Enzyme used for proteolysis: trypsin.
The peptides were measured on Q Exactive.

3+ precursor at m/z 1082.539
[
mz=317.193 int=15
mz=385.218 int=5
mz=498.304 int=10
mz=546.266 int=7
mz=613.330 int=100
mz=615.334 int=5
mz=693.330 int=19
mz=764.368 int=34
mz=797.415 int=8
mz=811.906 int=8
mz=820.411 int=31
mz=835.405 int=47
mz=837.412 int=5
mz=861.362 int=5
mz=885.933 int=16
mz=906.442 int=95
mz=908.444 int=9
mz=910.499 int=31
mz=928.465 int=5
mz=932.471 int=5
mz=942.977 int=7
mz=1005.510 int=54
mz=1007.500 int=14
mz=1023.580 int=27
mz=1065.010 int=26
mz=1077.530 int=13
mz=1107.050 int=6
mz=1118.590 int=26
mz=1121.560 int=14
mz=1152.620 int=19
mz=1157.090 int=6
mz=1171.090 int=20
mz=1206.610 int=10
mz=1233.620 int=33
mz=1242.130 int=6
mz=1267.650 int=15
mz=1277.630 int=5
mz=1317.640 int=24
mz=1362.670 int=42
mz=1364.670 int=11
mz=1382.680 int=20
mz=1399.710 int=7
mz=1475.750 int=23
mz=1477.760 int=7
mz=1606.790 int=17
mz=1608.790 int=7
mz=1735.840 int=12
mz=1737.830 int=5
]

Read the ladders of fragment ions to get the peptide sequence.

Precursor: m/z 1082.539; charge: 3+; neutral mass: 3244.595 Da.

y series, read from the C-terminus, beginning at water plus a proton (19.018):
y? 317.193: +298.175 = a stretch of undetermined residues
y? 546.266: +229.073 = a mass that would fit D + N
y? 693.330: +147.064 = F
y? 764.368: +71.038 = A
y? 835.405: +71.037 = A
y? 906.442: +71.037 = A
y? 1005.510: +99.068 = V
y? 1118.590: +113.080 = L/I
y? 1233.620: +115.030 = D
y? 1362.670: +129.050 = E
y? 1475.750: +113.080 = L/I
y? 1606.790: +131.040 = M
y? 1735.840: +129.050 = E
MH+ minus the last y ion: 1509.76 = a stretch of undetermined residues

b ladder, starting at 1.007 for a proton, read from the N-terminus:
b? 385.218: +384.211 = a stretch of undetermined residues
b? 498.304: +113.086 = L/I
b? 613.330: +115.026 = D
b? 797.415: +184.085 = a mass that would fit P + S
b? 910.499: +113.084 = L/I
b? 1023.580: +113.081 = L/I
b? 1152.620: +129.040 = E
b? 1267.650: +115.030 = D
b? 1382.680: +115.030 = D

The complement of y 1735.840 lies 128.09 from b 1382.680: K

Sequence with mass gaps: [gap 384.211]LD[gap 184.085]LLEDDKEMLEDLVAAAF[gap 229.073][gap 298.175]. Each L may be isoleucine.

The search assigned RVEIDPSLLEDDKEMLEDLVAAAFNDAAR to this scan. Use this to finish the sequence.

Gap 384.211 -> RVE (384.212)
Gap 184.085 -> PS (184.085)
Gap 229.073 -> ND (229.070)
Gap 298.175 -> AAR (298.175)
Calculated mass 3244.592 Da; observed 3244.595 Da.

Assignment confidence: firm, 99%
Interpreted peaks: 317.193 -> y3, 385.218 -> b3, 498.304 -> b4, 546.266 -> y5, 613.330 -> b5, 693.330 -> y6, 764.368 -> y7, 797.415 -> b7, 811.906 -> b14-NH3²⁺, 820.411 -> b14²⁺, 835.405 -> y8, 885.933 -> b15²⁺, 906.442 -> y9, 910.499 -> b8, 932.471 -> y17²⁺, 1005.510 -> y10, 1023.580 -> b9, 1118.590 -> y11, 1152.620 -> b10, 1233.620 -> y12, 1267.650 -> b11, 1362.670 -> y13, 1364.670 -> b12-H2O, 1382.680 -> b12, 1475.750 -> y14, 1606.790 -> y15, 1735.840 -> y16